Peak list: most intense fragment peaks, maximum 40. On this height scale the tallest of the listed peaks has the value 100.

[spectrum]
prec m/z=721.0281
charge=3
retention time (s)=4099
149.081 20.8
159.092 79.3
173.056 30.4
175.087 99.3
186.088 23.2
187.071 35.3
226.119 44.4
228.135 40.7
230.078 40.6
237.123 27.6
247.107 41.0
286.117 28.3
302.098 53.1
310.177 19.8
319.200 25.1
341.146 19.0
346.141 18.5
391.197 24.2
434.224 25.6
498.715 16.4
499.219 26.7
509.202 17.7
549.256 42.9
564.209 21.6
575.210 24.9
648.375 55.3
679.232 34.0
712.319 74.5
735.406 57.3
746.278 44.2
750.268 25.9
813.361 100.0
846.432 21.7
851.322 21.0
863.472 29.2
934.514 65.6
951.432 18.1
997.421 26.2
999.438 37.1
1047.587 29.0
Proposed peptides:
1. INYFNQNGYLAQSPQLYK, high, 99%
PTMs: none; Elemental formula: C100H145N25O29; Monoisotopic mass: 2160.0640 Da; Matched intensity: 20%; Bond coverage: 8 of 17; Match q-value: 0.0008; Stretches of unproven order: I1-N2, F4-G8, L10-A11, P14-L16, Y17-K18
Peak assignments: b2+ at 228.135, y2+ at 310.177, b3+ at 391.197, y5+ at 648.375, y6+ at 735.406, y7-NH3+ at 846.432, y7+ at 863.472, b8+ at 951.432, y9+ at 1047.587

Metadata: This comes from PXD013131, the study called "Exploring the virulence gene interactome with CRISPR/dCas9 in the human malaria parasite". Taxon: Plasmodium falciparum 3D7. Experimental condition: strain: 3D7. The digestion used trypsin. The fragmentation method was HCD, and the measurements were made on Q Exactive HF-X.